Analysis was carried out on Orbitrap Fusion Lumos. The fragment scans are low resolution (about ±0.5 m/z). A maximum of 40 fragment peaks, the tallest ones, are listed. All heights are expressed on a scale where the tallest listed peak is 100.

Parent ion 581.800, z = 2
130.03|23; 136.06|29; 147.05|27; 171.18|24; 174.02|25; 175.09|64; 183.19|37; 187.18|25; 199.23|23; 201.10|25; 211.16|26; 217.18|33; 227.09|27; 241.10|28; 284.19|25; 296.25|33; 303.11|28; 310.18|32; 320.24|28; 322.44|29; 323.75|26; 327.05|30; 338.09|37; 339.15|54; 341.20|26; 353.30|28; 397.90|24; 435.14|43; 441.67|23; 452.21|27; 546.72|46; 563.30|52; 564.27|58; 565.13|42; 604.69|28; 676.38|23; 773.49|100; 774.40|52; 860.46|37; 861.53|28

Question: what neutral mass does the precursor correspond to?
(m/z − 1.00728) × 2 = 1161.585 Da.

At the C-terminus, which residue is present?
R = arginine.

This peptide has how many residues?
9 residues.

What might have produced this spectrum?
[+42.0106]-MESPIQIFR (confidence 99%)

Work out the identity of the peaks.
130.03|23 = unknown; 136.06|29 = unknown; 147.05|27 = unknown; 171.18|24 = unknown; 174.02|25 = b1; 175.09|64 = y1; 183.19|37 = unknown; 187.18|25 = unknown; 199.23|23 = unknown; 201.10|25 = unknown; 211.16|26 = unknown; 217.18|33 = unknown; 227.09|27 = unknown; 241.10|28 = unknown; 284.19|25 = unknown; 296.25|33 = unknown; 303.11|28 = b2; 310.18|32 = unknown; 320.24|28 = unknown; 322.44|29 = unknown; 323.75|26 = unknown; 327.05|30 = unknown; 338.09|37 = unknown; 339.15|54 = y5^2; 341.20|26 = unknown; 353.30|28 = unknown; 397.90|24 = unknown; 435.14|43 = y3; 441.67|23 = unknown; 452.21|27 = unknown; 546.72|46 = unknown; 563.30|52 = y4; 564.27|58 = unknown; 565.13|42 = unknown; 604.69|28 = unknown; 676.38|23 = y5; 773.49|100 = y6; 774.40|52 = y6 isotope; 860.46|37 = y7; 861.53|28 = unknown

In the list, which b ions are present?
b1 and b2.

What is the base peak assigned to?
m/z 773.49 corresponds to y6, i.e. the last 6 residues (PIQIFR), charge 1+.

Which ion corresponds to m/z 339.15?
m/z 339.15 is due to y5^2, that is, the last 5 residues (IQIFR), charge 2+.

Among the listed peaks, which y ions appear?
y1, y3, y4, y5, y6 and y7.